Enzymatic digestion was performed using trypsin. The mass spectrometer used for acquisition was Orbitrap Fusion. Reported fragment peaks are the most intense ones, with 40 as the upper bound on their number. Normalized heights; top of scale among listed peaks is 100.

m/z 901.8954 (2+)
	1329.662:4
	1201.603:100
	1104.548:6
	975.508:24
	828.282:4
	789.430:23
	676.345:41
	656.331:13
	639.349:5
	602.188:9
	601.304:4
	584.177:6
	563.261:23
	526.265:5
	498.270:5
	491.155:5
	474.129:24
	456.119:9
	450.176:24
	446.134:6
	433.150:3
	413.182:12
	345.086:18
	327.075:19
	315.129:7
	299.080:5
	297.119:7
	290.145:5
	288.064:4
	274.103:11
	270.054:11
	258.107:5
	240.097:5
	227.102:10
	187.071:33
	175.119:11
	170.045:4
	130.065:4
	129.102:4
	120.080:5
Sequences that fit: {"C(pyrocam)GSGEQPEWILLC(cam)DR": "moderate, 70%"}
Observed mass: 1801.776 Da
Fragment matches: y1 (175.119); internal GE (187.071); internal PE (227.102); internal EQ-H2O (240.097); internal EQ (258.107); b3-H2O (270.054); internal SGE (274.103); b3 (288.064); y2 (290.145); internal GEQ-H2O (297.119); internal GEQ (315.129); b4-H2O (327.075); b4 (345.086); internal PEW (413.182); y3-NH3 (433.150); a5 (446.134); y3 (450.176); b5-H2O (456.119); b5 (474.129); internal PEWI (526.265); y4 (563.261); b6-H2O (584.177); y9²⁺ (601.304); b6 (602.188); internal PEWIL (639.349); y10-H2O²⁺ (656.331); y5 (676.345); y6 (789.430); b8 (828.282); y7 (975.508); y8 (1104.548); y9 (1201.603); y10 (1329.662)